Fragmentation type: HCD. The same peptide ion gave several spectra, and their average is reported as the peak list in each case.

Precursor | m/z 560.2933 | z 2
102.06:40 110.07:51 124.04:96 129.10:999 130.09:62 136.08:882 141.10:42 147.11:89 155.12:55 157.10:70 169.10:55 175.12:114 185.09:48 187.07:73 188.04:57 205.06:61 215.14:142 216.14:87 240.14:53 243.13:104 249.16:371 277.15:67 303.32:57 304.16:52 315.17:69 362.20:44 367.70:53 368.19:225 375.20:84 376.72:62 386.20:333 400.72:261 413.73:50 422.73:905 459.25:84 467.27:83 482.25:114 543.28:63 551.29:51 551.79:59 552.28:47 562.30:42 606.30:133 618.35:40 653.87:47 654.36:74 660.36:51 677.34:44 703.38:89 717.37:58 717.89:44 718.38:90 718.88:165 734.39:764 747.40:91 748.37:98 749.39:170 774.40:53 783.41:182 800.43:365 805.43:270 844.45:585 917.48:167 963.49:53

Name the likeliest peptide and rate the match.
GVYPNQVNTK
Estimated confidence: confident
Alternative assignments: nothing close

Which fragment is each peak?
147.11  y1
362.20  y3
703.38  y6
800.43  y7
400.72  y7++
963.49  y8
482.25  y8++
157.10  b2
130.09  y1-NH3
783.41  y7-NH3
129.10  a2
551.29  p-H2O++
551.79  p-NH3++
315.17  int(VNT)
136.08  imm(Y)

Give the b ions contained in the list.
b2.

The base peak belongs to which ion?
Peak at m/z 129.10, assigned a2: the first 2 residues (GV), charge 1+, minus CO.

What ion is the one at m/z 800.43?
The peak at m/z 800.43 is y7: the last 7 residues (PNQVNTK), charge 1+.